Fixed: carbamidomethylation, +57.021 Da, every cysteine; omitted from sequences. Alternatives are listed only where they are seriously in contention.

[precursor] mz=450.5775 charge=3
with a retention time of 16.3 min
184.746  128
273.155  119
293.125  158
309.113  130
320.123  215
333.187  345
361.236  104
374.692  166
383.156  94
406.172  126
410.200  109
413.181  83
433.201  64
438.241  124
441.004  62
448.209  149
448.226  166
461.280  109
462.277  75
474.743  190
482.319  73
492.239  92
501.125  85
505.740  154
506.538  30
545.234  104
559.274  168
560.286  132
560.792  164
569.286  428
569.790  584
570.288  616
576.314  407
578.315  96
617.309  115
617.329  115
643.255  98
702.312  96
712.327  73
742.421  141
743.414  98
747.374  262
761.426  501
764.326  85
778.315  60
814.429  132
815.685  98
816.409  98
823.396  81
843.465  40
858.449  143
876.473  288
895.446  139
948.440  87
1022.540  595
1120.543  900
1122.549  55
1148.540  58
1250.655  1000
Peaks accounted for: 461.280 y4, 576.314 y5 +D, 761.426 y7 +GK, 438.241 y8^2 +N, 1022.540 y9 +F, 569.286 y10^2 +D, 1250.655 y11 +L, 743.414 y7-H2O, 858.449 y8-NH3, 1120.543 y10-NH3, 560.286 y10-H2O^2, 617.309 y11-NH3^2, 560.792 y10-H2O^2 iso1, 569.790 y10^2 iso1, 570.288 y10^2 iso2
Proposed sequence: VLDFNGKDTGRK (prob. 99%)
Modified residues: none
Molecular formula: C58H96N18O19
Monoisotopic mass: 1348.7099 Da
Backbone bonds with an ion: 7 of 11
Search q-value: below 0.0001

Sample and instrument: Biological source: Flavobacterium johnsoniae. Sample conditions: medium: CYE medium. Digest: trypsin. The instrument in this experiment was timsTOF Pro.